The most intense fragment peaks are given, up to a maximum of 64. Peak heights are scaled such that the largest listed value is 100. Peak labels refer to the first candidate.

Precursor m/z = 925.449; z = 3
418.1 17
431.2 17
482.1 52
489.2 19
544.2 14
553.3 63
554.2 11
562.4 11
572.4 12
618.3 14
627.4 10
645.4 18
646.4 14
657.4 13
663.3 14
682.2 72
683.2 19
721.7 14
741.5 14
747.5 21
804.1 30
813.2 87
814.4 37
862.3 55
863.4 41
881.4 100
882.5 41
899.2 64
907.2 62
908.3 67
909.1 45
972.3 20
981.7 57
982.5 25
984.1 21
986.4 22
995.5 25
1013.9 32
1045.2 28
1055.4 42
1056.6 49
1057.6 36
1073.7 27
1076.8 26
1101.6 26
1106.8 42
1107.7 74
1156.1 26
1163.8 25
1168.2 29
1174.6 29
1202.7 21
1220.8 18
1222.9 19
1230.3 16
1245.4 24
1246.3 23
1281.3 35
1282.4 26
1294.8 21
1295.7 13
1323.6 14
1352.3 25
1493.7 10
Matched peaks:
- y3, 482.1
- y4, 553.3
- y5, 682.2
- y6, 813.2
- y8, 1055.4
- y10, 1281.3
- y12++, 741.5
- y18++, 1056.6
- y19++, 1106.8
- y20++, 1163.8
- y23++, 1323.6
- b5, 562.4
- b6, 663.3
- b14, 1493.7
- b14++, 747.5
- b15++, 804.1
- b18++, 981.7
- b4-H2O, 431.2
- b5-H2O, 544.2
- b11-H2O, 1174.6
- y4 iso1, 554.2
- y5 iso1, 683.2
- y6 iso1, 814.4
- y10 iso1, 1282.4
Candidate: ETFALTSLETVTEALLEIMEAC[Carbamidomethyl]M[Oxidation]R (prob. 99%)
PTMs: carbamidomethylation on C22 and oxidation on M23
Calculated monoisotopic mass: 2773.3224 Da
Source protein: Neurofibromin (NF1, P21359)
Taxon: Homo sapiens
Precursor neutral mass: 2773.325 Da
Order not fixed by the main ion series: T2-A4, S7-T12, E13-A14, E17-I18, C22-R24

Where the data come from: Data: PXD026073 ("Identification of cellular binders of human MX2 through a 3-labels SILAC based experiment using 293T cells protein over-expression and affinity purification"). The origin of the sample is Homo sapiens. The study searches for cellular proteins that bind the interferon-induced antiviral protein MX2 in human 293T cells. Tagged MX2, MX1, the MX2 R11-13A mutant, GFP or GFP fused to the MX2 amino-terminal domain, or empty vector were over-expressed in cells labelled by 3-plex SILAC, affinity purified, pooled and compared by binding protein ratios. Enzymatic digestion was performed using trypsin. Source instrument: LTQ Orbitrap Velos. Expect fragment mass errors of up to 0.5 m/z.